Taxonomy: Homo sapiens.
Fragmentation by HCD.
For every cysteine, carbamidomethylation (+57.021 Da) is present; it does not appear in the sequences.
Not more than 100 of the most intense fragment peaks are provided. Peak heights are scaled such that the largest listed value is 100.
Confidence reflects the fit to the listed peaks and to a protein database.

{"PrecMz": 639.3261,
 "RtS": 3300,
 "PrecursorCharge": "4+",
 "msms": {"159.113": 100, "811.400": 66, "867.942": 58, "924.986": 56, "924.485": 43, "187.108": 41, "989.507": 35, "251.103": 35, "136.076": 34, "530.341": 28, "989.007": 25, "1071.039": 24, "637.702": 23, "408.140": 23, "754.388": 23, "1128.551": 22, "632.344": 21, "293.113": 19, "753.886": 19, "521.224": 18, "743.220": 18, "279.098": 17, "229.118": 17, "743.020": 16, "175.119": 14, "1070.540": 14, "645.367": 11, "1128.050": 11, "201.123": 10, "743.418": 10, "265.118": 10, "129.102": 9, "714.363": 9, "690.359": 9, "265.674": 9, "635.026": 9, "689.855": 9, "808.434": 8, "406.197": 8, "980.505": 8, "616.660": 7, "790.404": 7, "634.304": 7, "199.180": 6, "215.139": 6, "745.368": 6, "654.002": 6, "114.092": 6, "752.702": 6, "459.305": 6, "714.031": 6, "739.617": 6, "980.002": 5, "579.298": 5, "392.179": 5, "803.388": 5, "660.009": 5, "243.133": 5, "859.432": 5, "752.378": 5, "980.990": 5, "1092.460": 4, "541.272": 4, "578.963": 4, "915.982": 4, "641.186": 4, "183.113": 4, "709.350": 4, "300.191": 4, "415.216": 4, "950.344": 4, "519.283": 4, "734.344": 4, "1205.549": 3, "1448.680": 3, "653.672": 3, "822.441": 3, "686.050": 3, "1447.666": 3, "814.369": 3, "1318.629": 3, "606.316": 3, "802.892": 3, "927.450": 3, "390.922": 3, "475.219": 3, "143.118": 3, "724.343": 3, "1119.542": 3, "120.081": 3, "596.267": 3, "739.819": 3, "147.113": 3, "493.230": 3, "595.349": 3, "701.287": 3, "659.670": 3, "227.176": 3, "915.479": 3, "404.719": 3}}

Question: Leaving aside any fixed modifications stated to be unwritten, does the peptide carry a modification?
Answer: None.

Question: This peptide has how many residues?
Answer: Length: 22 residues.

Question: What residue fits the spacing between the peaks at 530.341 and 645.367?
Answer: The spacing comes out at 115.026. That corresponds to aspartate (D), residue mass 115.027.

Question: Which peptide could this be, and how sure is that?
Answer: SVIDYELIDQDARDLYDAGVKR (99%)

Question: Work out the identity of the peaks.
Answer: 159.113 [a2], 811.400 [y14++], 867.942 [y15++], 924.986 [y16++ isotope], 924.485 [y16++], 187.108 [b2], 989.507 [y17++ isotope], 251.103 [int. DY-CO], 136.076 [imm(Y)], 530.341 [y5], 989.007 [y17++], 1071.039 [y18++ isotope], 408.140 [int. DYE], 754.388 [y13++ isotope], 1128.551 [y19++ isotope], 632.344 [y11++], 293.113 [int. YE], 753.886 [y13++], 521.224 [int. IDYE], 279.098 [int. DY], 229.118 [int. ID], 175.119 [y1], 1070.540 [y18++], 645.367 [y6], 1128.050 [y19++], 201.123 [int. ID-CO], 265.118 [int. YE-CO], 714.363 [y18+++ isotope], 690.359 [y12++ isotope], 265.674 [y5++], 689.855 [y12++], 808.434 [y7], 406.197 [int. YEL], 980.505 [y17-H2O++ isotope], 616.660 [y16+++], 199.180 [int. LI-CO], 215.139 [int. EL-CO], 745.368 [y13-NH3++], 459.305 [y4], 714.031 [y18+++], 980.002 [y17-H2O++], 579.298 [y15+++ isotope], 392.179 [int. IDY], 803.388 [y14-NH3++ isotope], 660.009 [y17+++ isotope], 243.133 [int. EL], 859.432 [y15-NH3++], 752.378 [y19+++], 541.272 [y14+++], 578.963 [y15+++], 915.982 [y16-NH3++], 300.191 [b3], 415.216 [b4], 519.283 [int. YELI], 802.892 [y14-NH3++], 1119.542 [y19-NH3++], 659.670 [y17+++], 227.176 [int. LI], 915.479 [b8-H2O], 404.719 [y7++]

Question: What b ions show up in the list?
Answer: b2, b3 and b4.